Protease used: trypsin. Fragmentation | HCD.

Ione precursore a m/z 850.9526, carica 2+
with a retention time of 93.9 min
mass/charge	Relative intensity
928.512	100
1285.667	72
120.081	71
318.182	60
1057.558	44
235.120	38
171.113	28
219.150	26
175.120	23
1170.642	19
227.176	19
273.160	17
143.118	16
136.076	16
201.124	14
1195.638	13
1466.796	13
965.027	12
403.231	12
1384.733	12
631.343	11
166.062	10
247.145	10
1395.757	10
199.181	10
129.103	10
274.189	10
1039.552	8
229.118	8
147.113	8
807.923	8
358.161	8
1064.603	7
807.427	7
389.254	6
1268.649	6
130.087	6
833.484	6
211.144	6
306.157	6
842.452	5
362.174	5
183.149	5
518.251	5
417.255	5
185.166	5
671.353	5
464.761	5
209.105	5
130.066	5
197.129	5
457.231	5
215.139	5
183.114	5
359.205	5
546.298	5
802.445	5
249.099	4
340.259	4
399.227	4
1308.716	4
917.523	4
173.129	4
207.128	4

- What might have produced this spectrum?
  PHASIMFC[+57.0215]TVGVLLR (0.99)

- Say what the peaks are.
  120.081: F immonium; 175.120: y1; 207.128: a2; 235.120: b2; 306.157: b3; 842.452: prec-NH3++; 917.523: y8; 1064.603: y9; 1195.638: y10; 1308.716: y11; 1395.757: y12; 1466.796: y13